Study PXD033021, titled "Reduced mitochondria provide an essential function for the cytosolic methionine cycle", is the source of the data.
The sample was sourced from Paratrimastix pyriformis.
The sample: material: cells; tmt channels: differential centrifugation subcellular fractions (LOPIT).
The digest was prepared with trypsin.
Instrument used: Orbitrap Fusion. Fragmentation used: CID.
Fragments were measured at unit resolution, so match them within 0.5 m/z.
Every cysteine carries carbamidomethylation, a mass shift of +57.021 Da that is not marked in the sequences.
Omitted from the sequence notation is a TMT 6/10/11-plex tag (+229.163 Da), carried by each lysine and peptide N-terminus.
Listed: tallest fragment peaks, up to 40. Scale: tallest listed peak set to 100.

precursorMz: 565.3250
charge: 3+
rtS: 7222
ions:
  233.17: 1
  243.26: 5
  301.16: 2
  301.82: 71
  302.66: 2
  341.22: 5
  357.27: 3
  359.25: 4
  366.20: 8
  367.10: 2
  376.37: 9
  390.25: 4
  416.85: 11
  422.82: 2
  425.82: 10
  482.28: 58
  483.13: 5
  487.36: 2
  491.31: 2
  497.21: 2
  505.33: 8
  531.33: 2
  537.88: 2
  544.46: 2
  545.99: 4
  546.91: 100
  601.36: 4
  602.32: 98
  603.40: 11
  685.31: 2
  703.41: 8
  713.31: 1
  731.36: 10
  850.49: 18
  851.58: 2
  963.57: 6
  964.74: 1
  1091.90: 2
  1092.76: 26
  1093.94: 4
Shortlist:
1. AMVATFLEPEK, confident, 99%
Elemental formula: C72[13C]8H130N14[15N]2O21S | Error: +0.3 ppm | Matched intensity: 88% | Bond coverage: 7 of 10 | Protein match: Phosphoglucomutase (PAPYR_2084, A0ABQ8UQT0) | Protein positions: 580-590
What each peak is:
301.16,b1
301.82,y3^2+ or b4^2+
359.25,y1-NH3
366.20,y4^2+
376.37,y1
416.85,b6-H2O^2+
422.82,y5^2+
425.82,b6^2+
482.28,b7^2+
505.33,y2
531.33,b3
546.91,y7^2+ or b8^2+
602.32,y3 or b4
685.31,b5-H2O
703.41,b5
731.36,y4
850.49,b6
851.58,b6 iso1
963.57,b7
964.74,b7 iso1
1092.76,y7 or b8